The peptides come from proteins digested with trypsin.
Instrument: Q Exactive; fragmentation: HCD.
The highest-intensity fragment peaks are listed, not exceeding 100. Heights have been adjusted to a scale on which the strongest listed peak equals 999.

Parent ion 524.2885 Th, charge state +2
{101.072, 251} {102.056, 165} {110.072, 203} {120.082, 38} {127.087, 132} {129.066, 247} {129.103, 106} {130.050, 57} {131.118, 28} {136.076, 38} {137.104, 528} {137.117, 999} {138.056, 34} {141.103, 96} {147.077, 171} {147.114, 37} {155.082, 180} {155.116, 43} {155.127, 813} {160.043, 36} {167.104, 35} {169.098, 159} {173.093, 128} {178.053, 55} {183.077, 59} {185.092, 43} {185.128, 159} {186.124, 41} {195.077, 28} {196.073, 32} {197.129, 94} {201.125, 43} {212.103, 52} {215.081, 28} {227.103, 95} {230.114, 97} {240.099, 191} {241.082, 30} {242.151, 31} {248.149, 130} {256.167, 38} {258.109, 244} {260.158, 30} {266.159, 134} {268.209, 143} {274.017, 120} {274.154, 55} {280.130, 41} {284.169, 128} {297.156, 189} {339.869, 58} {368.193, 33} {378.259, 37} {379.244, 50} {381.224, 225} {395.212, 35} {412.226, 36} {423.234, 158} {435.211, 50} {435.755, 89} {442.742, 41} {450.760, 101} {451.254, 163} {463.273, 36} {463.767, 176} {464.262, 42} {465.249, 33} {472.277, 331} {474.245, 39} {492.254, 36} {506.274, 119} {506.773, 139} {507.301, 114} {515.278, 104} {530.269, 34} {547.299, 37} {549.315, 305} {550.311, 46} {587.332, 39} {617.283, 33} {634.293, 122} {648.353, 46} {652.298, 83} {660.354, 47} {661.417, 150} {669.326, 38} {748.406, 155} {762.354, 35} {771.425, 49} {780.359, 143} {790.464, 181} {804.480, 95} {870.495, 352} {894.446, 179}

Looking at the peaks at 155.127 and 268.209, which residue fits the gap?
Taking the difference yields 113.082, in agreement with leucine or isoleucine (L/I), residue mass 113.084.

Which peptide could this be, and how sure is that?
- QEEK(+8.01)EQIK(+8.01) (0.99)

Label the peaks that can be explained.
a1 (101.072), imm. E (102.056), y1-H2O (137.117), y1 (155.127), a2 (230.114), b2-H2O (240.099), b2-NH3 (241.082), b2 (258.109), y2 (268.209), y3-H2O (378.259), y3-NH3 (379.244), y7-H2O²⁺ (451.254), y4-H2O (507.301), parent-H2O²⁺ (515.278), b5-H2O (634.293), b5 (652.298), y5 (661.417), b6-H2O (762.354), b6 (780.359), y6 (790.464)

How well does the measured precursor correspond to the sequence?
Calculation gives m/z 524.2862, hence an error of +4.3 ppm.